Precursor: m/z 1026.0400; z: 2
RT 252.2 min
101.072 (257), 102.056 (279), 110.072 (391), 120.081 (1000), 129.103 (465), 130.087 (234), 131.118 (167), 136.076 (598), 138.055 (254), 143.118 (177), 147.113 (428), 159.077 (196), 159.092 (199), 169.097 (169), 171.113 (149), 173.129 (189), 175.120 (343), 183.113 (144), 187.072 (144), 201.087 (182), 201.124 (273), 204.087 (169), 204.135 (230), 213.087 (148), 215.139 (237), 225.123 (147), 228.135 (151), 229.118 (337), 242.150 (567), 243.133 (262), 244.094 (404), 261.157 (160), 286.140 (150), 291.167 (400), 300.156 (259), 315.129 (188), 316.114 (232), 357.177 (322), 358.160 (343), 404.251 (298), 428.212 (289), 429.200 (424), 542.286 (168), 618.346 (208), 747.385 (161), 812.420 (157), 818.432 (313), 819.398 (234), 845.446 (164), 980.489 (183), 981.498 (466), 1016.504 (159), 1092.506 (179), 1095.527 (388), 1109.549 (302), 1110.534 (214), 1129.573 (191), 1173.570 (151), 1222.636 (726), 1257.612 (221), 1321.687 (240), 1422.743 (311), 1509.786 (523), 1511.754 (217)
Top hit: IQDALSTVLQYAEDVLSGK isolated at M+1
Match confidence: 90%
Chemical formula: C90H148N22O32
Monoisotopic mass: 2049.0630 Da
Species: Homo sapiens
Order not shown by the fragments: I1-Q2, D14-V15
Explained peaks: 1222.64 y11, 136.08 immonium Y, 242.15 b2, 1509.79 y14, 981.50 y9, 129.10 y1-H2O, 147.11 y1, 291.17 y3, 357.18 b3, 818.43 y8, 1422.74 y13, 1109.55 y10, 404.25 y4, 428.21 b4, 102.06 immonium E, 300.16 int(DAL), 101.07 immonium Q, 1321.69 y12, 130.09 y1-NH3, 316.11 int(AED), 204.14 y2, 618.35 y6, 315.13 int(QDA), 1092.51 y10-NH3, 747.39 y7, 225.12 b2-NH3

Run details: Sample from Homo sapiens. Experimental condition: material: cells; extract: HLA class I bound peptides (immunoprecipitation); fraction: SCX fraction 2. Ion dissociation was performed by HCD.